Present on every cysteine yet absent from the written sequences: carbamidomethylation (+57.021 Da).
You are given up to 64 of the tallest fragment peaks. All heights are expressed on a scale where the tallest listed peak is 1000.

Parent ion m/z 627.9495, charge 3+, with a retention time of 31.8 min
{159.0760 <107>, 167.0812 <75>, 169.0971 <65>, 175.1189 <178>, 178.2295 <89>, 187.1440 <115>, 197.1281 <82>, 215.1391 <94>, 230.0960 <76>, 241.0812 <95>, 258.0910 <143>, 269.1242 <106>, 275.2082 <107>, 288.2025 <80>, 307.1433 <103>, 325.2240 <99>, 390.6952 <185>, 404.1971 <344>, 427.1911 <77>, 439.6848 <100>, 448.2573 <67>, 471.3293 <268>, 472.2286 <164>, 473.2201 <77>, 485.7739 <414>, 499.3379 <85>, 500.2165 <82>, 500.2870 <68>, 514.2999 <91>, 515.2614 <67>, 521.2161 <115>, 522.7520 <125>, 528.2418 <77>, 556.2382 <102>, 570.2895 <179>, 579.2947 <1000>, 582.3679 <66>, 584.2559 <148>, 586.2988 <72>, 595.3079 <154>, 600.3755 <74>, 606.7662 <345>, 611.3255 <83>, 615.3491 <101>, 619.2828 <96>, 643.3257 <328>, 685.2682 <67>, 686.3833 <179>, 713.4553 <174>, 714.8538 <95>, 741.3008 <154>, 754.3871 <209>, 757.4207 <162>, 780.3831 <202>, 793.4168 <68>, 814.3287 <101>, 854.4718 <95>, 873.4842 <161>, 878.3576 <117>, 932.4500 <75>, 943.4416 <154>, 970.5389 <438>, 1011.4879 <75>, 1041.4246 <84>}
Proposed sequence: SAS[Phospho]QAEEEPCLEPVKK, likely, 80% or S[Phospho]ASQAEEEPCLEPVKK, long shot, 20%
Species: Mus musculus; Precursor neutral mass: 1880.827 Da
Explained peaks (best match): b2 (159.0760) | y2 (275.2082) | internal-PVK (325.2240) | b5-H3PO4 (427.1911) | y4 (471.3293) | y8^2 (485.7739) | internal-EPCL (500.2165) | b6-H3PO4 (556.2382) | y5-H2O (582.3679) | y5 (600.3755) | y6 (713.4553) | y12^2 (714.8538) | b8-H3PO4 (814.3287) | y7 (873.4842) | y8 (970.5389)

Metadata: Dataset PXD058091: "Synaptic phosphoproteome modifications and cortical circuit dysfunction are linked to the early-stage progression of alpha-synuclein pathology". The biological material was derived from Mus musculus. Conditions of this sample: strain: C57; material: sensorimotor cortex homogenate; treatment: monomeric alpha-synuclein (control); time: 3 months post-injection; extract: phosphopeptide enrichment (PolyMAC). Protease for the digest: trypsin. Instrument used: Orbitrap Fusion Lumos. Fragmentation used: HCD.